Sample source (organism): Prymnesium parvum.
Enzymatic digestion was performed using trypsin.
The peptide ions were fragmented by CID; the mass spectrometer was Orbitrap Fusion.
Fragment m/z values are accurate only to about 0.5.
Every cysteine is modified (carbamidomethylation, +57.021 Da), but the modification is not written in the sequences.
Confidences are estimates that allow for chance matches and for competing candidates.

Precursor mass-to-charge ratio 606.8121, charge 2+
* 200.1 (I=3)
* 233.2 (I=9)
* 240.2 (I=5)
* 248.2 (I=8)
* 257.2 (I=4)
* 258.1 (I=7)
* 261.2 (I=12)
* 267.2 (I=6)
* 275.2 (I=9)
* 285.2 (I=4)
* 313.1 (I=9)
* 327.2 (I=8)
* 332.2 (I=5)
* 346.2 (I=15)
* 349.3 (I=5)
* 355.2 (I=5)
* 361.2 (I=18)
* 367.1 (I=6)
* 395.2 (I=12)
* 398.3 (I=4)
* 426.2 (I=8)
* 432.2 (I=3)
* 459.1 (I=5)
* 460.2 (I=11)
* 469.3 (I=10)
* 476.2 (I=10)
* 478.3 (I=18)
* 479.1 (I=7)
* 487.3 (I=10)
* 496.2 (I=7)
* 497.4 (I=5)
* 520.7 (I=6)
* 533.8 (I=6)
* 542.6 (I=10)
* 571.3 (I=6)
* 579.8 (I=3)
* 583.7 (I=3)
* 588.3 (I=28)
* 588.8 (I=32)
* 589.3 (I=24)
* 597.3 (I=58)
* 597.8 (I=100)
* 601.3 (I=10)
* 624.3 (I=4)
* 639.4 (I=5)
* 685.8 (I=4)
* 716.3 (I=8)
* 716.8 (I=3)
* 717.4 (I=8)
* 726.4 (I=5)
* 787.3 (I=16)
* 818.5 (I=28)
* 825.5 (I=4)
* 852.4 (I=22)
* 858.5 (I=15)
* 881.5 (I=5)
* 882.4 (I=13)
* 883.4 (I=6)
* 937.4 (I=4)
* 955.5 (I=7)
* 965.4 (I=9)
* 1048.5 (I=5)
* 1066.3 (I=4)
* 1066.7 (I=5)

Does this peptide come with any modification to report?
No, there is none to report.

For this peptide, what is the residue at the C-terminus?
Lysine (K).

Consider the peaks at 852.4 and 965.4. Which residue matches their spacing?
The spacing of 113.0 matches leucine or isoleucine (L/I), whose residue mass is 113.1.

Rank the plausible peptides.
GAEHTQLDLTK [firm, 99%]

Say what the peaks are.
240.2 is b(3)-H2O, 248.2 is y(2), 258.1 is b(3), 361.2 is y(3), 367.1 is a(4), 395.2 is b(4), 469.3 is y(8)-H2O 2+, 476.2 is y(4), 478.3 is y(8) 2+ or b(5)-H2O, 496.2 is b(5), 571.3 is y(5)-H2O, 589.3 is y(5), 597.8 is precursor-H2O 2+, 624.3 is b(6), 717.4 is y(6), 818.5 is y(7), 852.4 is b(8), 955.5 is y(8), 965.4 is b(9), 1048.5 is b(10)-H2O

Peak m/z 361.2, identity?
It is y(3) at m/z 361.2: the last 3 residues (LTK), charge 1+.